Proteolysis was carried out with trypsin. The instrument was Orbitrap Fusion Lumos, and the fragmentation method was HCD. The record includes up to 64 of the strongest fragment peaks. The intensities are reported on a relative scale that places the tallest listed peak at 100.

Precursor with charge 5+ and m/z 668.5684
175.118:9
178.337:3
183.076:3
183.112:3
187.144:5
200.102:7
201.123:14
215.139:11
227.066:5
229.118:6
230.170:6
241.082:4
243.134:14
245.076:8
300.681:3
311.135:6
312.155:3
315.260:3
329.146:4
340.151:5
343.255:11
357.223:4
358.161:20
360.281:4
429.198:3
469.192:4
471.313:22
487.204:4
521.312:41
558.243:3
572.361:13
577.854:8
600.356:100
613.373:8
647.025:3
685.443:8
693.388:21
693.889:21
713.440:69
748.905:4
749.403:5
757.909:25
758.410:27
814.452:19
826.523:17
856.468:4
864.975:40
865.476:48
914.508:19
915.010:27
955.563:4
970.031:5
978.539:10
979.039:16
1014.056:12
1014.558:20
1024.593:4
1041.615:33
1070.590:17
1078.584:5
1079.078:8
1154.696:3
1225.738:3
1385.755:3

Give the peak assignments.
175.118 y1; 183.112 internal VT-H2O; 187.144 internal TL-CO; 200.102 internal AQ; 201.123 internal VT; 215.139 internal TL; 227.066 internal ED-H2O; 229.118 internal DL; 230.170 intact tag; 243.134 internal EI; 245.076 internal ED; 311.135 internal EAQ-H2O; 315.260 a1; 329.146 internal EAQ; 340.151 internal IED-H2O; 343.255 b1; 358.161 internal IED; 429.198 internal DLEA; 471.313 b2; 487.204 internal EDLE; 521.312 y6 2+; 572.361 a3; 577.854 y7 2+; 600.356 b3; 613.373 y8 2+; 685.443 a4; 693.388 y9 2+; 693.889 y9 2+ 13C; 713.440 b4; 748.905 y10-H2O 2+; 749.403 y10-H2O 2+ 13C; 757.909 y10 2+; 758.410 y10 2+ 13C; 814.452 y11 2+; 826.523 b5; 856.468 y12-NH3 2+; 864.975 y12 2+; 865.476 y12 2+ 13C; 914.508 y13 2+; 915.010 y13 2+ 13C; 955.563 b6; 970.031 y14-NH3 2+; 978.539 y14 2+; 979.039 y14 2+ 13C; 1014.056 y15 2+; 1014.558 y15 2+ 13C; 1024.593 y6-NH3; 1041.615 y6; 1070.590 b7; 1078.584 y16 2+; 1079.078 y16 2+ 13C; 1154.696 y7; 1225.738 y8

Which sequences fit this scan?
(tmt)-IQEIIEDLEAQVTLEC(cam)AIPQK(tmt)FHR, 99%

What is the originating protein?
Vigilin (HDLBP, Q00341), residues 863 to 886.